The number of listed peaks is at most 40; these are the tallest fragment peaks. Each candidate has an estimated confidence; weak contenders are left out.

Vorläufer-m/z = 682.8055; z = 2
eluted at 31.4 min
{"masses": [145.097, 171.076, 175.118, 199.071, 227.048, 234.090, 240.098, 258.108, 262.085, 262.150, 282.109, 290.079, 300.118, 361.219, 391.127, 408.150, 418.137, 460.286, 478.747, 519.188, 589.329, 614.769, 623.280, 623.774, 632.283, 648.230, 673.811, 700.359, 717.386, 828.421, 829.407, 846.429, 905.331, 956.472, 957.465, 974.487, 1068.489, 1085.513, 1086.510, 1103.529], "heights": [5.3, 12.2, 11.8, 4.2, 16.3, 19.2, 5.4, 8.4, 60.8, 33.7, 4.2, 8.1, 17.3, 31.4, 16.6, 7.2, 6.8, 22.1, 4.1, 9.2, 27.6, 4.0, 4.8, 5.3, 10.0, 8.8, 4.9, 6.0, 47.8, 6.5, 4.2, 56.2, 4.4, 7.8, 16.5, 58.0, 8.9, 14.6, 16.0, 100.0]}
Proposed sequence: TC[Carbamidomethyl]EQEQEVVSR
How sure: 99%
Competing matches: none
Modifications: carbamidomethylation on C2; Formula: C53H89N17O23S; Precursor mass error: -5.4 ppm; Matched intensity: 88%; Backbone bonds with an ion: 10 of 10; Neutral mass: 1363.596 Da
Ions assigned: 175.12 y1 +R | 262.15 y2 +S | 361.22 y3 +V | 460.29 y4 +V | 589.33 y5 +E | 717.39 y6 +Q | 846.43 y7 +E | 974.49 y8 +Q | 1103.53 y9 +E | 632.28 y10++ +C[Carbamidomethyl] | 262.09 b2 +TC[Carbamidomethyl] | 391.13 b3 +E | 519.19 b4 +Q | 648.23 b5 +E | 905.33 b7 +QE | 700.36 y6-NH3 | 828.42 y7-H2O | 829.41 y7-NH3 | 956.47 y8-H2O | 957.47 y8-NH3 | 478.75 y8-H2O++ | 1085.51 y9-H2O | 1086.51 y9-NH3 | 623.28 y10-H2O++ | 623.77 y10-NH3++ | 234.09 a2 | 240.10 EQ-H2O internal | 258.11 EQ internal | 290.08 C[Carbamidomethyl]E internal | 418.14 C[Carbamidomethyl]EQ internal

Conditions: The sample was taken from Cricetulus griseus. The sample: strain: CHO-K1 (monoclonal antibody producing); material: cells; medium: SFM-II; treatment: temperature shift to 31 °C. Protease: trypsin. Instrument: Orbitrap Eclipse; fragmentation: HCD.